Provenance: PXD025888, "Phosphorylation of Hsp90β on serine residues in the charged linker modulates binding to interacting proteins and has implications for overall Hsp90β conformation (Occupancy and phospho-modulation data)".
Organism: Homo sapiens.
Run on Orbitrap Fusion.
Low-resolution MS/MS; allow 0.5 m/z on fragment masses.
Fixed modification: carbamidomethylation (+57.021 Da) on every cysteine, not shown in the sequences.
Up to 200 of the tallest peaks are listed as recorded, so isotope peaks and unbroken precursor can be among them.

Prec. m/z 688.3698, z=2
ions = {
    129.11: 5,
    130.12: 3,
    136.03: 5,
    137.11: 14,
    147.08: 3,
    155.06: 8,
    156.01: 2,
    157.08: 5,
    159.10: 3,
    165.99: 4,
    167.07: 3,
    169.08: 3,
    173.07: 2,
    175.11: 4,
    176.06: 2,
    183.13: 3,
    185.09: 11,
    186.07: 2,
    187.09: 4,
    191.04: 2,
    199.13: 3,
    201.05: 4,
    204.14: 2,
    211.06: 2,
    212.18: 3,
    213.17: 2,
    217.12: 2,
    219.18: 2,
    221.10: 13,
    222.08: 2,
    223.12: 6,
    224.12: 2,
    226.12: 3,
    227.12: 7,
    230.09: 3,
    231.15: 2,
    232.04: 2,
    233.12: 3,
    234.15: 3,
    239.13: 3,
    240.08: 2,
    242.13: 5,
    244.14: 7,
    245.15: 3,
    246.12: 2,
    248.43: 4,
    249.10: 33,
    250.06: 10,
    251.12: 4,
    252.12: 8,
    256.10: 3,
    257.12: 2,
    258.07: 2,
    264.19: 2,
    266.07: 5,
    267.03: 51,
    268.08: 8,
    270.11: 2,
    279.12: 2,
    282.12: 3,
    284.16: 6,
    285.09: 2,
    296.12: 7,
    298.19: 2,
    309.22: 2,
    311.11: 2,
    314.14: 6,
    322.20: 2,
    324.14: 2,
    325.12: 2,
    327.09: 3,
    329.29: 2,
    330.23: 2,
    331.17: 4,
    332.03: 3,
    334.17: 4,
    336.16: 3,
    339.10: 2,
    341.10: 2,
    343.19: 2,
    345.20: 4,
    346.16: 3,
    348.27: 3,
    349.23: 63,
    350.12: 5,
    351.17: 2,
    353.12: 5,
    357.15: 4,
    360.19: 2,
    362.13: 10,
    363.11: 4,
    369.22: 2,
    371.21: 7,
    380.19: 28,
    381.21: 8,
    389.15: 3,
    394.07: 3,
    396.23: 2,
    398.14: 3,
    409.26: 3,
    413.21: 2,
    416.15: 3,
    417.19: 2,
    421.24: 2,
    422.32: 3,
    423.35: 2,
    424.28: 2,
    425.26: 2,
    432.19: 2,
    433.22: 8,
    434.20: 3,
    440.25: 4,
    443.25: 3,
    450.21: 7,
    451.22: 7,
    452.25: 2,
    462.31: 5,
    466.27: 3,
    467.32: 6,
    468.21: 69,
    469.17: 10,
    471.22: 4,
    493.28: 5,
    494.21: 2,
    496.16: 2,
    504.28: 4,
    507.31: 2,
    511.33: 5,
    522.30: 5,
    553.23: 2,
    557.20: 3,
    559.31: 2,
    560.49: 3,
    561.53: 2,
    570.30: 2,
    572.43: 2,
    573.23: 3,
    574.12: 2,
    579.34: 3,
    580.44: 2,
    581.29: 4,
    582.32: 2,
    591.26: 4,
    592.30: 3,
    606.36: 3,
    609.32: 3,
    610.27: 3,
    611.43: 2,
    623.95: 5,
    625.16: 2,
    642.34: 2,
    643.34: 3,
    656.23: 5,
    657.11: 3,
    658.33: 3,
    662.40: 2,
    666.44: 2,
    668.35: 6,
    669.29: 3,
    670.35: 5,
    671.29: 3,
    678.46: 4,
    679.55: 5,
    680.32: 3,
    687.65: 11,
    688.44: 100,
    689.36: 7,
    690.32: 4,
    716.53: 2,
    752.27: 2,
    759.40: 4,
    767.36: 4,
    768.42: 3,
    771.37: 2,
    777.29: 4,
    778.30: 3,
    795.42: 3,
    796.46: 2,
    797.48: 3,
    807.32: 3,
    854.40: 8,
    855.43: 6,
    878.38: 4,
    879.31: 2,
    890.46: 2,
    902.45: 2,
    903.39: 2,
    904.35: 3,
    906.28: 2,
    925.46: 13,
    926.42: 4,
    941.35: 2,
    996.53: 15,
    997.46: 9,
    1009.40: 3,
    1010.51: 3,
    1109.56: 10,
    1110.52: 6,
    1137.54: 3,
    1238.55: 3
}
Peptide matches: {"EHIAASVSIPSEK[+8.0142]": "99%"}
Precursor error: +1.2 ppm | Observed mass: 1374.725 Da | Order not fixed by the main ion series: E1-H2
Annotation:
y4 468.21
b2 267.03
b2-18 249.10
b3 380.19
y10 996.53
y1-18 137.11
y9 925.46
b3-18 362.13
y4 13C 469.17
y11 1109.56
y10 13C 997.46
y1 155.06
b4-18 433.22
y8 854.40
b3 13C 381.21
y4-18 450.21
b4 451.22
y3 371.21
y6 668.35
y11 13C 1110.52
y2 284.16
y2-18 266.07
b5 522.30
b6-18 591.26
y9 13C 926.42
b3-18 13C 363.11
b8 795.42
y6 13C 669.29
b6 609.32
b4-18 13C 434.20
b9-18 890.46
b4 13C 452.25